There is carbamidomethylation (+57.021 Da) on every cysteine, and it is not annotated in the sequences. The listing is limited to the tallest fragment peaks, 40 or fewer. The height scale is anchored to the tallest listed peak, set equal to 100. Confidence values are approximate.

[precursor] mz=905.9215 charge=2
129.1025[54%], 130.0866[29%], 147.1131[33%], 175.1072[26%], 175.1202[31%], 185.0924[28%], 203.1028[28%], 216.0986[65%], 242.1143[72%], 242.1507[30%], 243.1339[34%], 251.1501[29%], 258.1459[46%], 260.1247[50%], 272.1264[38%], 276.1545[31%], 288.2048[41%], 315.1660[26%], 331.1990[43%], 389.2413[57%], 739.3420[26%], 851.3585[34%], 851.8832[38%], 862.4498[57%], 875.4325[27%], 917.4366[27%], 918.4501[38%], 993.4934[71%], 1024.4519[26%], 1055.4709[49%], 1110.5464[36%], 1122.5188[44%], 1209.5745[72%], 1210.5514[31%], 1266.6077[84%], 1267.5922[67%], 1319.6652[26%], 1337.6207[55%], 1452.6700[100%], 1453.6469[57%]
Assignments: 147.1131 -> y1 +K, 276.1545 -> y2 +E, 389.2413 -> y3 +L, 862.4498 -> y8, 993.4934 -> y9 +M, 1122.5188 -> y10 +E, 1209.5745 -> y11 +S, 1266.6077 -> y12 +G, 1337.6207 -> y13 +A, 1452.6700 -> y14 +D, 203.1028 -> b2 +TT, 260.1247 -> b3 +G, 129.1025 -> y1-H2O, 130.0866 -> y1-NH3, 258.1459 -> y2-H2O, 185.0924 -> b2-H2O, 242.1143 -> b3-H2O, 175.1072 -> a2, 216.0986 -> int AGS, 243.1339 -> int LE, 272.1264 -> int GVD
Likeliest peptide: TTGVDAGSEMGSTDILEK
How sure: almost certain
Modified residues: none
Chemical formula: C73H123N19O32S
Monoisotopic mass: 1809.8302 Da
Error: -1.0 ppm
Explained intensity: 61%
Cleavages seen: 12 of 17
Species: Mus musculus
Observed mass: 1809.828 Da

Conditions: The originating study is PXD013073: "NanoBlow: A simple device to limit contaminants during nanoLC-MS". Sample from Mus musculus. Digested with trypsin. The mass spectrometer used was Q Exactive, with HCD as the fragmentation method.